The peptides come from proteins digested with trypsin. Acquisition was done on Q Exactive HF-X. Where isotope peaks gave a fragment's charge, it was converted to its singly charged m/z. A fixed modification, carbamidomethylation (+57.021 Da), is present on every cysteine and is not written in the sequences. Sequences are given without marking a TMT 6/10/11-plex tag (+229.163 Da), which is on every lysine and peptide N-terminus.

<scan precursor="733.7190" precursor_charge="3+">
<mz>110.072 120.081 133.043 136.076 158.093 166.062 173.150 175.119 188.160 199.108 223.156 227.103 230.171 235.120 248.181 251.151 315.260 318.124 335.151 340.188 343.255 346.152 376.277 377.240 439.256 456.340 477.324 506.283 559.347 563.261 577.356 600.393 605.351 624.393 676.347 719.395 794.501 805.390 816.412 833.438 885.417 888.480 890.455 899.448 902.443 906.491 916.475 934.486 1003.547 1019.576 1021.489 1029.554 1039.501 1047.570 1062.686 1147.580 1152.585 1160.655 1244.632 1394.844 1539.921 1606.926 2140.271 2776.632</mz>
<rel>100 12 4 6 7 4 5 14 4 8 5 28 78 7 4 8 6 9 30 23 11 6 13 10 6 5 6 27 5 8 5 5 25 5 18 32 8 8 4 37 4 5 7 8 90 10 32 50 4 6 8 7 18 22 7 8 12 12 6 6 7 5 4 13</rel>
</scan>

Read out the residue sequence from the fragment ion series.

Since the precursor at m/z 733.7190 has charge 3+, its neutral mass is 2198.135 Da.

y series, read from the C-terminus, starting from water plus a proton (19.018):
y1 175.119: +156.101 = R
y2 335.151: +160.032 = C(+57.02)
y4 563.261: +228.110 = a gap that could be D + L/I, or E + V, or M + P
y5 676.347: +113.086 = L/I
y6 805.390: +129.043 = E
y7 902.443: +97.053 = P
y8 1039.501: +137.058 = H
y9 1152.585: +113.084 = L/I
How far from the last y ion to MH+? 1046.56 = a gap (residues unknown)

b ladder from the N-terminus, baseline proton = 1.007:
b1 377.240: +376.233 = F with the terminal +229.16
b2 506.283: +129.043 = E
b3 605.351: +99.068 = V
b4 719.395: +114.044 = N
b5 833.438: +114.043 = N
b6 934.486: +101.048 = T
b7 1047.570: +113.084 = L/I
b8 1160.655: +113.085 = L/I

Together the steps give FEVNNTLLHPEL<gap 228.110>CR, with each open stretch written as its mass. Each L may be isoleucine.

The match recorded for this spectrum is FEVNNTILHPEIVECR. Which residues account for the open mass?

228.110: VE, 228.111 by calculation
The peptide's calculated mass is 2198.136 Da.

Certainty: 99%
Assignments: 110.072: imm H; 120.081: imm F; 133.043: imm C(cam); 158.093: y1-NH3; 175.119: y1; 199.108: int. PE-CO; 223.156: int. LH-CO; 227.103: int. PE; 230.171: tag ion; 235.120: int. HP; 251.151: int. LH; 318.124: y2-NH3; 335.151: y2; 340.188: int. PEI; 377.240: b1; 439.256: int. PEIV; 506.283: b2; 563.261: y4; 577.356: a3; 605.351: b3; 676.347: y5; 719.395: b4; 805.390: y6; 816.412: b5-NH3; 833.438: b5; 885.417: y7-NH3; 902.443: y7; 906.491: a6; 916.475: b6-H2O; 934.486: b6; 1019.576: a7; 1021.489: y8-H2O; 1029.554: b7-H2O; 1039.501: y8; 1047.570: b7; 1152.585: y9; 1160.655: b8